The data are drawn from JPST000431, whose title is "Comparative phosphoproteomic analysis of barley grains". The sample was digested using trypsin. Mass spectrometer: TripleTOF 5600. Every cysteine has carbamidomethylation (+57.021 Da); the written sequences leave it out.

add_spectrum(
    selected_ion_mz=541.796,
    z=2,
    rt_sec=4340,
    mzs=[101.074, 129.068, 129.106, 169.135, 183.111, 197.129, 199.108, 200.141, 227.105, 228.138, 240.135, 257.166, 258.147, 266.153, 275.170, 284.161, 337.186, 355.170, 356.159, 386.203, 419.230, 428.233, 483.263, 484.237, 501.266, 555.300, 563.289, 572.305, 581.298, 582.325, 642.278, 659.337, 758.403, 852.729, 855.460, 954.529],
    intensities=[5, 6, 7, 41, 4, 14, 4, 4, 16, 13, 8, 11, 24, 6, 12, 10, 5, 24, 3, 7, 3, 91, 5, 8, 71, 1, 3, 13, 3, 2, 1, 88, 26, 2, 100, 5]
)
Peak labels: 275.170 [y2], 501.266 [y4], 572.305 [y5], 659.337 [y6], 758.403 [y7], 855.460 [y8], 428.233 [y8++], 954.529 [y9], 129.068 [b2], 228.138 [b3], 582.325 [b7], 258.147 [y2-NH3], 386.203 [y3-H2O], 483.263 [y4-H2O], 484.237 [y4-NH3], 419.230 [y8-H2O++], 200.141 [a3], 169.135 [internal VP-CO], 197.129 [internal VP], 199.108 [internal PE-CO], 227.105 [internal PE], 266.153 [internal PVS-H2O], 284.161 [internal PVS], 581.298 [internal PVSAPE]
Candidate: GAVPVSAPEQK (prob. 0.99)
Modified residues: none | Elemental formula: C47H79N13O16 | Calculated mass: 1081.5768 Da | Backbone bonds with an ion: 7 of 10 | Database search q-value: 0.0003 | Measured neutral mass: 1081.577 Da | Residues the ladder does not order: G1-A2, P8-E9, Q10-K11